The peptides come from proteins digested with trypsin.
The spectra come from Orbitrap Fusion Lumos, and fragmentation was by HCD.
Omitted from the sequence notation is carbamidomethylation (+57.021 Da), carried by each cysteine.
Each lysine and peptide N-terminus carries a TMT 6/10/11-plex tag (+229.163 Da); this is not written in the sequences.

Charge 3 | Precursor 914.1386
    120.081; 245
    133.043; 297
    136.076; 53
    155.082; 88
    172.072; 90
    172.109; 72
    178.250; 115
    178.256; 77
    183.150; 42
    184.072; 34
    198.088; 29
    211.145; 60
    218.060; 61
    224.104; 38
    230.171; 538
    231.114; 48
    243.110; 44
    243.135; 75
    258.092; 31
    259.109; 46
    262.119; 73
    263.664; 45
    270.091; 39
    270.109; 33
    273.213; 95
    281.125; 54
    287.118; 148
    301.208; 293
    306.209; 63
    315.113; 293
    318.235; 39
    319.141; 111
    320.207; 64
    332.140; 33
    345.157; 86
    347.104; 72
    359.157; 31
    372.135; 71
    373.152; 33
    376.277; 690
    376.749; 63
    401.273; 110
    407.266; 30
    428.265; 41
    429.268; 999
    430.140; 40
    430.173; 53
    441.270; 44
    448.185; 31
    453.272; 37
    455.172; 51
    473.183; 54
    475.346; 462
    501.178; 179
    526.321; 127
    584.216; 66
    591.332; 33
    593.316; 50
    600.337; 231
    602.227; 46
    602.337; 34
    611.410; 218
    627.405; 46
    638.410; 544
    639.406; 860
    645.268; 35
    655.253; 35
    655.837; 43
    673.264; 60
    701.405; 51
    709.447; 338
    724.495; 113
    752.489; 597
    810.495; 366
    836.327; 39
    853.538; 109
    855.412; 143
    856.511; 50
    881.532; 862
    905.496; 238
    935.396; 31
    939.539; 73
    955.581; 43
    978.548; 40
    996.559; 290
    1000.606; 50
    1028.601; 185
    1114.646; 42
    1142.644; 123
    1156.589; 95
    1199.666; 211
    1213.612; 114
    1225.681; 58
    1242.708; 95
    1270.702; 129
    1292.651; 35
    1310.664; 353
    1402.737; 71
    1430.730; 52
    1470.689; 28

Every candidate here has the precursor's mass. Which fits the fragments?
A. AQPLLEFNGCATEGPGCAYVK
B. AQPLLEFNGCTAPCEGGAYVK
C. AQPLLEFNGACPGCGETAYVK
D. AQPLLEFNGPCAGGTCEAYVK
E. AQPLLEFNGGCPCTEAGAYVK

C, peptide AQPLLEFNGACPGCGETAYVK.

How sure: 99%
Assignments:
F immonium: 120.081
C(cam) immonium: 133.043
Y immonium: 136.076
PG internal: 155.082
NG internal: 172.072
PL-CO internal: 183.150
PL internal: 211.145
GC internal: 218.060
intact tag: 230.171
NGA internal: 243.110
LE internal: 243.135
CP internal: 258.092
FN internal: 262.119
a1: 273.213
b1: 301.208
CPG internal: 315.113
FNG internal: 319.141
CGE internal: 347.104
GETA internal: 359.157
PGCG internal: 372.135
y1: 376.277
a2: 401.273
b2: 429.268
EFNG internal: 448.185
PLLE internal: 453.272
y2: 475.346
PGCGE internal: 501.178
b3: 526.321
PLLEF internal: 600.337
PGCGET internal: 602.227
a4: 611.410
y3: 638.410
b4: 639.406
y10^2: 655.837
y4: 709.447
a5: 724.495
b5: 752.489
y5: 810.495
a6: 853.538
b6: 881.532
y6: 939.539
y7-H2O: 978.548
y7: 996.559
a7: 1000.606
b7: 1028.601
a8: 1114.646
b8: 1142.644
y8: 1156.589
b9: 1199.666
y9: 1213.612
a10: 1242.708
b10: 1270.702
y10-H2O: 1292.651
y10: 1310.664
a11: 1402.737
b11: 1430.730
y11: 1470.689